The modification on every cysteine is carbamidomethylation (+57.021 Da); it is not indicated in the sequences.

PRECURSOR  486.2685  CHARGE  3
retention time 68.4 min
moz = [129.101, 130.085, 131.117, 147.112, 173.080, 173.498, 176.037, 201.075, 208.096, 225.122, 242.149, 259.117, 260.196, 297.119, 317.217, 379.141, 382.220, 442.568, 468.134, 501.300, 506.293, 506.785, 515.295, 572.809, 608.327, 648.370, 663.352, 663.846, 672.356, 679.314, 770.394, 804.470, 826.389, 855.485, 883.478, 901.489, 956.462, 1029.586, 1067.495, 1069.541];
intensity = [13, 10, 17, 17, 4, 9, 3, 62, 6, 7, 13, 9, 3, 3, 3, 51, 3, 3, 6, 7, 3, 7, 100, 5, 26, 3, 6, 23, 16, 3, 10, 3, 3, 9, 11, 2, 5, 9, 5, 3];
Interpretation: LQADPQRFPSGIK (99%)
Modified residues: none
Calculated mass: 1455.7834 Da
Error: +0.2 ppm
Intensity explained: 56%
Bonds covered: 10 of 12
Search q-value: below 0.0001
Source protein: Alpha-galactosidase A (Gla, P51569)
Location: 106-118
Species: Mus musculus
Order not fixed by the main ion series: P5-Q6, P9-S10
Peak annotations: 515.295 = y9++; 608.327 = y11++; 663.846 = y12-NH3++; 147.112 = y1+; 672.356 = y12++; 129.101 = y1-H2O+; 242.149 = b2+; 130.085 = y1-NH3+; 1029.586 = y9+; 501.300 = y5+; 506.785 = y9-NH3++; 225.122 = b2-NH3+; 663.352 = y12-H2O++; 572.809 = y10++; 260.196 = y2+; 506.293 = y9-H2O++; 382.220 = int PQR; 648.370 = y6+; 804.470 = y7+; 317.217 = y3+

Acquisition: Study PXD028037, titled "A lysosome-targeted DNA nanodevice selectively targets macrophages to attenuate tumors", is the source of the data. This sample is of Mus musculus origin. Protease used: trypsin. The mass spectrometer used was Orbitrap Fusion Lumos, with HCD as the fragmentation method.